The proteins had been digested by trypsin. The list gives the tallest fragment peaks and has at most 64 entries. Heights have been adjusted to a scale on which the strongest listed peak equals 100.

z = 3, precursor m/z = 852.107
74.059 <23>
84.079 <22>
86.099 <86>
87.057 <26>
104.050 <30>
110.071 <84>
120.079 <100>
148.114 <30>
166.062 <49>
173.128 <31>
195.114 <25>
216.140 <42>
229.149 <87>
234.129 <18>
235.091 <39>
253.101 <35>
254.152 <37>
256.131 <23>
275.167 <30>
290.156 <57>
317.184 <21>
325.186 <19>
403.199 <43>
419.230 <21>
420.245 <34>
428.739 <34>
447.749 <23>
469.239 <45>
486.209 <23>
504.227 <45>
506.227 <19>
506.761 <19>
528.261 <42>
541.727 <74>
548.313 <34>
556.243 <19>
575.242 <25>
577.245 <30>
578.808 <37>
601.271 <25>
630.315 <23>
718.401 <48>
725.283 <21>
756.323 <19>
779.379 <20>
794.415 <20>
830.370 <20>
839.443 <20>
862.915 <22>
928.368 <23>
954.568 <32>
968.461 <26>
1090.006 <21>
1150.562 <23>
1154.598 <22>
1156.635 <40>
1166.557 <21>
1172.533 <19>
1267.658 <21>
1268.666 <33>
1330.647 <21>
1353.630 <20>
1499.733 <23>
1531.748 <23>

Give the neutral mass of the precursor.
2553.299 Da. Working: subtract the proton mass 1.00728 from the m/z, then multiply by 3.

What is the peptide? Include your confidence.
  IHDNFEIVEGLMTTVHAVTATQK [99%]

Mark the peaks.
ion	m/z
y1++	74.059
imm(K-NH3)	84.079
imm(L/I)	86.099
imm(N)	87.057
imm(M)	104.050
imm(H)	110.071
imm(F)	120.079
y2	275.167
int(GLMT)	403.199
y8-H2O++	419.230
y9-NH3++	469.239
y5	548.313
y11++	578.808
y6-NH3	630.315
y7	718.401
b6	756.323
y9	954.568
b8	968.461
b20++	1090.006
y11	1156.635
b11	1267.658
b11 13C	1268.666
b13	1499.733

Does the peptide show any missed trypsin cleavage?
No.

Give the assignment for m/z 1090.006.
The ion observed at m/z 1090.006 is b20++. It represents the first 20 residues (IHDNFEIVEGLMTTVHAVTA), charge 2+.

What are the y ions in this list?
y1, y2, y5, y7, y9 and y11.

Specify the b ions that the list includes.
b6, b8, b11, b13 and b20.